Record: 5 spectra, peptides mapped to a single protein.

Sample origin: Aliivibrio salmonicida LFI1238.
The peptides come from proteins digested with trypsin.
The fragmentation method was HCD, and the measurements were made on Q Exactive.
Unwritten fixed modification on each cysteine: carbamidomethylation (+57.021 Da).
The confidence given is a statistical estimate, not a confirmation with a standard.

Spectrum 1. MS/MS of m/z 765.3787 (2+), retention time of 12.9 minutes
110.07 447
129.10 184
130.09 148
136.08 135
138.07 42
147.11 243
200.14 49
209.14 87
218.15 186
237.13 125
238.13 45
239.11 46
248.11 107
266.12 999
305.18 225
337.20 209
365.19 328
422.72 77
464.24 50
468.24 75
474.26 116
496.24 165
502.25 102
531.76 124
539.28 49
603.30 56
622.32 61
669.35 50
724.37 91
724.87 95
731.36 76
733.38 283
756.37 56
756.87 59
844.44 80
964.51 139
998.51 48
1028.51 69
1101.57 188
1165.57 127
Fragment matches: y_1 at 147.11; y_2 at 218.15; y_3 at 305.18; y_4 at 468.24; y_5 at 539.28; y_9 at 1028.51; y_10 at 1165.57; b_3 at 266.12; b_4 at 365.19; b_5 at 502.25; b_6 at 603.30; b_7 at 731.36; b_8 at 844.44; b_8++ at 422.72; b_9++ at 496.24; b_10++ at 531.76; y_1-H2O at 129.10; y_1-NH3 at 130.09; y_2-H2O at 200.14; y_6-CH4SO at 622.32; y_9-CH4SO at 964.51; y_10-CH4SO at 1101.57; b_3-H2O at 248.11; b_10-CH4SO at 998.51; a_3 at 238.13; a_4 at 337.20; a_5 at 474.26; prec-CH4SO++ at 733.38; prec-H2O++ at 756.37; int HV-CO at 209.14; int HV at 237.13; int HT at 239.11; imm(H) at 110.07; imm(Y) at 136.08; prec-H2O++ isotope at 756.87
Top candidate: AGHVHTQIM(ox)AYSAK (99%)

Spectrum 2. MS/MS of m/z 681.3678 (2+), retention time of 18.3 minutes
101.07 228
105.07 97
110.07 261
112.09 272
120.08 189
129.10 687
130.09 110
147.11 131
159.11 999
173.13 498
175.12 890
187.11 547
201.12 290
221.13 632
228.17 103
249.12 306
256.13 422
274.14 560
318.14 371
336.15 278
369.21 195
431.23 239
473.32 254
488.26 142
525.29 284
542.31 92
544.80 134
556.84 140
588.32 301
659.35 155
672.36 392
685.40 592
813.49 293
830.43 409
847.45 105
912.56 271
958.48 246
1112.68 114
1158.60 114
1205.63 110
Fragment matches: y_1 at 175.12; y_4 at 542.31; y_7 at 847.45; y_8++ at 488.26; y_9++ at 544.80; y_10++ at 588.32; b_2 at 187.11; b_3 at 274.14; y_4-NH3 at 525.29; y_7-NH3 at 830.43; y_8-NH3 at 958.48; y_10-NH3 at 1158.60; b_3-H2O at 256.13; b_4-H2O at 369.21; a_2 at 159.11; prec-H2O++ at 672.36; int SI-CO at 173.13; int SI at 201.12; imm(Q) at 101.07; imm(R-NH3) at 112.09; imm(F) at 120.08
Top candidate: SVSIQGTFPNRR (99%)
Probable second peptide in the scan: TFSIVKPDAVKR (2+), giving b_2 at 249.12; b_3 at 336.15; y_4 at 473.32; y_6 at 685.40; y_7 at 813.49; y_8 at 912.56; y_10 at 1112.68

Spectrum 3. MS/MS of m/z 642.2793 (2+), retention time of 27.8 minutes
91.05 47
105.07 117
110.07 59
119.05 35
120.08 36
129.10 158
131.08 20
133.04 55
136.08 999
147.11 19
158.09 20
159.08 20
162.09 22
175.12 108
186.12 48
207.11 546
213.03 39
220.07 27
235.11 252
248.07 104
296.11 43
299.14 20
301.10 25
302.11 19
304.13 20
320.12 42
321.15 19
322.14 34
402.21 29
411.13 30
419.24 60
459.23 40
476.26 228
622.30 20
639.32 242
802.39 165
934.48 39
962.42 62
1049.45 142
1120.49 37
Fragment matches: y_1 at 175.12; y_3 at 419.24; y_4 at 476.26; y_5 at 639.32; y_6 at 802.39; y_7 at 962.42; y_8 at 1049.45; y_9 at 1120.49; b_2 at 235.11; b_3 at 322.14; y_1-NH3 at 158.09; y_3-NH3 at 402.21; y_4-NH3 at 459.23; y_5-NH3 at 622.30; b_3-H2O at 304.13; a_2 at 207.11; int AS-CO at 131.08; int AS at 159.08; int SC-CO at 220.07; int SC at 248.07; int SCY at 411.13; imm(F) at 120.08; imm(C(cam)) at 133.04; imm(Y) at 136.08
Top candidate: YASCYYGPFR (99%)

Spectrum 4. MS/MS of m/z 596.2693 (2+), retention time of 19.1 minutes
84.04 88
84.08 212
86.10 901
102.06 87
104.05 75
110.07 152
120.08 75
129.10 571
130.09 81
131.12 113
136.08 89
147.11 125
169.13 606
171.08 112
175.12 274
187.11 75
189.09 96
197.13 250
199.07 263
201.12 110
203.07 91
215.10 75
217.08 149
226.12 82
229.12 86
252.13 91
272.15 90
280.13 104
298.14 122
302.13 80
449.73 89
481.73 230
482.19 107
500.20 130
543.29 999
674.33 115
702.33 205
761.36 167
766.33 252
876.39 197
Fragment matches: y_1 at 175.12; y_5 at 543.29; y_5++ at 272.15; y_6 at 674.33; y_7 at 761.36; y_8 at 876.39; b_2 at 217.08; b_2-H2O at 199.07; b_3-H2O at 298.14; b_5-H2O at 500.20; a_1 at 102.06; a_2 at 189.09; int SVD at 302.13; imm(E-H2O) at 84.04; imm(M) at 104.05
Top candidate: ESVDSMPGVDR (99%)

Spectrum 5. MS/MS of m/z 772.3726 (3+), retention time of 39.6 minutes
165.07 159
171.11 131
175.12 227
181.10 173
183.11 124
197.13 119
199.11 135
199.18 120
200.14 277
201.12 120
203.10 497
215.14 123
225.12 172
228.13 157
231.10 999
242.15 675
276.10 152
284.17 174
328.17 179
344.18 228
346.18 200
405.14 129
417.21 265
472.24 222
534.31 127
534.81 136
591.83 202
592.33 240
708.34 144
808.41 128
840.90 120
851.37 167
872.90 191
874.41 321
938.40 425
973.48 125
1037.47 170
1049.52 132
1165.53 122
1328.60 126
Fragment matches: y_2 at 284.17; y_7 at 851.37; y_8 at 938.40; y_9 at 1037.47; y_10 at 1165.53; y_11 at 1328.60; y_15++ at 872.90; b_2 at 231.10; b_3 at 344.18; b_4 at 472.24; y_8-CH4SO at 874.41; y_9-CH4SO at 973.48; y_15-CH4SO++ at 840.90; a_2 at 203.10; int PTF-H2O at 328.17; int PTF at 346.18; int PTFA at 417.21; int PTFAYQ at 708.34
Top candidate: TELQVPTFAYQVSGEYAM(ox)HK (99%)

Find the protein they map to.
Delta-aminolevulinic acid dehydratase (hemB, B6EHB2).

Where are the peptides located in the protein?
SVSIQGTFPNRR (2-13), ESVDSMPGVDR (51-61), AGHVHTQIMAYSAK (191-204), YASCYYGPFR (205-214), TELQVPTFAYQVSGEYAMHK (273-292).

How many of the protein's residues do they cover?
Together they cover 67 out of 338 residues (20%).